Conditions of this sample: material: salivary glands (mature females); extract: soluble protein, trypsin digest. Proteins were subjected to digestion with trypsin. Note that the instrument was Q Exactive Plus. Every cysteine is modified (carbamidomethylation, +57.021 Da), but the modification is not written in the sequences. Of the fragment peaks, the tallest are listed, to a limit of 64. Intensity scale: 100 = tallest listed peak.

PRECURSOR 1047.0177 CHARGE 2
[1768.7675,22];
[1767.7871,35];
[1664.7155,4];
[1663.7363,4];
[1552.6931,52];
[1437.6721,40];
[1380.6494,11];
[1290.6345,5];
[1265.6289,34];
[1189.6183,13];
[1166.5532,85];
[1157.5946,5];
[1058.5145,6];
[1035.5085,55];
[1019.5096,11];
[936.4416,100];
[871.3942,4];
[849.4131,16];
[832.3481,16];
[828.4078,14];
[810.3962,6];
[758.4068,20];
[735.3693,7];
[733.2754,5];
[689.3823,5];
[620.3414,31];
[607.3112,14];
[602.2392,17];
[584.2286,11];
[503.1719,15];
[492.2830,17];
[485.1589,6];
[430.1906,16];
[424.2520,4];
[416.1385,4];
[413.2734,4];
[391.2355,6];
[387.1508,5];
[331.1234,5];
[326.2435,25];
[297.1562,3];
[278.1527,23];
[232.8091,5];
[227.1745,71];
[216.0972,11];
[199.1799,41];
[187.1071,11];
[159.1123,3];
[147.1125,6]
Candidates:
1. LLVSQDGDVMVSNDGATIMK [almost certain, 99%]
Mods: none; Monoisotopic mass: 2092.0180 Da; Error: +1.3 ppm; Share of listed intensity explained: 81%; Precursor neutral mass: 2092.021 Da
Assigned peaks:
147.1125,y1
278.1527,y2
391.2355,y3
492.2830,y4
620.3414,y6
735.3693,y7
849.4131,y8
936.4416,y9
1035.5085,y10
1166.5532,y11
1265.6289,y12
1380.6494,y13
1437.6721,y14
1552.6931,y15
1767.7871,y17
227.1745,b2
326.2435,b3
413.2734,b4
828.4078,b8
1058.5145,b10
1157.5946,b11
1663.7363,y16-NH3
810.3962,b8-H2O
199.1799,a2
159.1123,int. VS-CO
187.1071,int. VS
216.0972,int. SQ
331.1234,int. SQD
387.1508,int. DGDV
416.1385,int. QDGD
430.1906,int. VSQD